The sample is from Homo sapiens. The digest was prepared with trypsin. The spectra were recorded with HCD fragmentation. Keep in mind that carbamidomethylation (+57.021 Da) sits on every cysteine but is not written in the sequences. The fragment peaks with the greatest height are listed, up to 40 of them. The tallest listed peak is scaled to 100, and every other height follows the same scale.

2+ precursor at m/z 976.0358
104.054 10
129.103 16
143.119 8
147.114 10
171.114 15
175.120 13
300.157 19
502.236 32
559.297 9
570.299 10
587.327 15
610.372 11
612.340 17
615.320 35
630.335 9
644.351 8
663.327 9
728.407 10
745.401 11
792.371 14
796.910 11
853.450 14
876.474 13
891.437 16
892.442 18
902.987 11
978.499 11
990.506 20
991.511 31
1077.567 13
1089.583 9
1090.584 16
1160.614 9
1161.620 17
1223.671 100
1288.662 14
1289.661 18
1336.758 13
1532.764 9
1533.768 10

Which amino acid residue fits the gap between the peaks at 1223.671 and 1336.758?
Peak-to-peak difference 113.087; matches leucine or isoleucine (L/I), residue mass 113.084.

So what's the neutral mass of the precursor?
1950.057 Da, where the mass equals 2 times (m/z − 1.00728).

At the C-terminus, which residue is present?
Residue: lysine (K).

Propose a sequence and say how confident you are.
GLEMALLPHLHEHNLVK
Confidence: confident, 99%

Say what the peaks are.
{"1223.671": "y10", "615.320": "b6", "502.236": "b5", "300.157": "b3", "612.340": "y10²⁺", "129.103": "y1-H2O", "587.327": "a6", "171.114": "b2", "853.450": "b15²⁺", "1336.758": "y11", "876.474": "y7", "902.987": "b16²⁺", "796.910": "b14²⁺", "610.372": "y5", "728.407": "b7", "104.054": "immonium M", "147.114": "y1", "143.119": "a2"}

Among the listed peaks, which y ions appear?
y1, y5, y7, y10 and y11.